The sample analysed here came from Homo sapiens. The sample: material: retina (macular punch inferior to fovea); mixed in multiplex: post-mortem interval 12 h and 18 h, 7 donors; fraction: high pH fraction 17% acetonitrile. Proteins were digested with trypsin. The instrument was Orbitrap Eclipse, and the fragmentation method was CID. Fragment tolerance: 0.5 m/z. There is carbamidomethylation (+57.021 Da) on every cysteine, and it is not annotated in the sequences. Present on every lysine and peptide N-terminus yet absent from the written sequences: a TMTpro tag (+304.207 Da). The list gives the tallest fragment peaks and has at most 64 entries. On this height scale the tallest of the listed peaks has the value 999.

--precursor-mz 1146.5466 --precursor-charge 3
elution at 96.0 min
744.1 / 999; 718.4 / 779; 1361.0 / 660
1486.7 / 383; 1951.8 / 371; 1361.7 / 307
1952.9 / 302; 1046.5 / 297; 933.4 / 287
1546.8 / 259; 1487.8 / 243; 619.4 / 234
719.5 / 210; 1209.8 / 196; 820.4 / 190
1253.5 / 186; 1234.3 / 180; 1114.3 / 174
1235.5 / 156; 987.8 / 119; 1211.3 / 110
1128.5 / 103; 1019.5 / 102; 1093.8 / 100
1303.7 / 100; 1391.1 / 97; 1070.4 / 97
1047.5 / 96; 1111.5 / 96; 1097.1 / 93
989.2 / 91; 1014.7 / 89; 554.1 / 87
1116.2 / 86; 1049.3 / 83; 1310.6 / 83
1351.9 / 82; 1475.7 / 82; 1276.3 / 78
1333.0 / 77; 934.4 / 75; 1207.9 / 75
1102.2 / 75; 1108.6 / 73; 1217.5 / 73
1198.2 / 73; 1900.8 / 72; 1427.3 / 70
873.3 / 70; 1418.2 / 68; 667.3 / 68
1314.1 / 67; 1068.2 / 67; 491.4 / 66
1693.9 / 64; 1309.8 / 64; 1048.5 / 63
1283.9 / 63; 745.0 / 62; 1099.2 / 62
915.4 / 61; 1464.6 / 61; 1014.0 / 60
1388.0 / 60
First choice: DAQVPGFCGDLGGDEEPPFVLLDTDAAGDR (confidence 90%)
Chemical formula: C142[13C]7H226N36[15N]2O53S | Calculated mass: 3436.6054 Da | Error: +3.7 ppm | Intensity explained: 61% | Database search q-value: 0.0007 | Organism: Homo sapiens | Order taken from the database: D1-A2, P5-G6, C8-L11, G12-D14, P17-V20, D23-T24, D25-R30
Fragment ions:
- y8, 820.4
- y9, 933.4
- y10, 1046.5
- y14, 1486.7
- y14 2+, 744.1
- y16 2+, 873.3
- y19 2+, 987.8
- y24 2+, 1283.9
- y26 2+, 1361.0
- b2, 491.4
- b3, 619.4
- b4, 718.4
- b7, 1019.5
- b14, 1693.9
- b16, 1951.8
- b21 2+, 1253.5
- b22 2+, 1309.8
- b24 2+, 1418.2
- y9-H2O, 915.4
- y11-NH3, 1128.5
- b4 13C, 719.5
- y9 13C, 934.4
- y10 13C, 1047.5
- y14 13C, 1487.8
- b16 13C, 1952.9